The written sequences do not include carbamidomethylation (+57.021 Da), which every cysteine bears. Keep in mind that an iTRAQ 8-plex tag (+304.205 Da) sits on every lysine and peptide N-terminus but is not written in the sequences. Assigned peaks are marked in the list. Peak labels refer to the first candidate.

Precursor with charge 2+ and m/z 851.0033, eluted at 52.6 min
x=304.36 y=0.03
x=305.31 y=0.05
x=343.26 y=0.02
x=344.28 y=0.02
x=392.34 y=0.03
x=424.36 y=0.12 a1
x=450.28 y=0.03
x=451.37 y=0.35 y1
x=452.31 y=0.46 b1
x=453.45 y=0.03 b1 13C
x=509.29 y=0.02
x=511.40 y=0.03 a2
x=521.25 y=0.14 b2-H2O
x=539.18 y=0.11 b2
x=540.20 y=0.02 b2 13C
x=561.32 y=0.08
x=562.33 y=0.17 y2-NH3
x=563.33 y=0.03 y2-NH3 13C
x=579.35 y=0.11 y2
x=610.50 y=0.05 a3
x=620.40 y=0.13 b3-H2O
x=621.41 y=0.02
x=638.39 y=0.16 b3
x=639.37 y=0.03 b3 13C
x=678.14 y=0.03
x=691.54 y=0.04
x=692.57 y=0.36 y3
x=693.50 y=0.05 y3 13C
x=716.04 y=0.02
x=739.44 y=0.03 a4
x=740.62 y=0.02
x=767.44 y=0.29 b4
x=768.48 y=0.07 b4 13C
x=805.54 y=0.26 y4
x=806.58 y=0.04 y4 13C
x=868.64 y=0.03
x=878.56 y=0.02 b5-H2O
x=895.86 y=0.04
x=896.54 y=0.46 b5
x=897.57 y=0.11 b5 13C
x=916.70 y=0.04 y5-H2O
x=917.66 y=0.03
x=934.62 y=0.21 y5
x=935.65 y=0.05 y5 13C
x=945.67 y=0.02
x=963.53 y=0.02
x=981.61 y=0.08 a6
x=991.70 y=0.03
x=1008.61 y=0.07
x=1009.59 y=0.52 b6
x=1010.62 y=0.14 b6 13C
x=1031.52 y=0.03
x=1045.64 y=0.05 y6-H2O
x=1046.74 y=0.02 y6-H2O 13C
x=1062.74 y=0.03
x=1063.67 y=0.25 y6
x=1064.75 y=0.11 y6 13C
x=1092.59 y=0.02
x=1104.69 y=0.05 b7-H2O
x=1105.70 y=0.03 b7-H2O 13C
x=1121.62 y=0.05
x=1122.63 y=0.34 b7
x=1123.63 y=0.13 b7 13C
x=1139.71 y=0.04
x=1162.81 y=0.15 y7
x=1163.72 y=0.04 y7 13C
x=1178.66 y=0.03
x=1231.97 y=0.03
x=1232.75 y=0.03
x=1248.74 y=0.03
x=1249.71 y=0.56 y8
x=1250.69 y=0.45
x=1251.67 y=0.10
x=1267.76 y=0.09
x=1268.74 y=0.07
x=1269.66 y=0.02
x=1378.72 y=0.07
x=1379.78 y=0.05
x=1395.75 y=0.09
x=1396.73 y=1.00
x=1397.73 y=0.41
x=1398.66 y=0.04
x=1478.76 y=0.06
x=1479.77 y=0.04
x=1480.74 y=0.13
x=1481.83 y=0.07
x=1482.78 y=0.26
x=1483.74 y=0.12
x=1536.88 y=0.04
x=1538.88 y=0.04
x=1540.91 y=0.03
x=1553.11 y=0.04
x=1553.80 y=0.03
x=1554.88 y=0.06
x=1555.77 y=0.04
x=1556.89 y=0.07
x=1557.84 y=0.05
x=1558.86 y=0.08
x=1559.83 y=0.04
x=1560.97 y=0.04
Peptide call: FSVEEIIQK, probability 99%
Chemical formula: C64[13C]14H129N17[15N]2O22
Theoretical neutral mass: 1699.9970 Da
Share of listed intensity explained: 58%
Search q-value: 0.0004
Source protein: Latexin (Lxn, Q64361)
Position in protein: 57-65

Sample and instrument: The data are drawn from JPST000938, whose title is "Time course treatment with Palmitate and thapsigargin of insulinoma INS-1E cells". The biological source of the sample is Rattus rattus. Sample details: material: INS-1E insulinoma cells; strain: INS-1E. The sample was digested using trypsin. Spectra were acquired by CID fragmentation; the instrument was LTQ Orbitrap Velos. The fragment scans are low resolution (about ±0.5 m/z).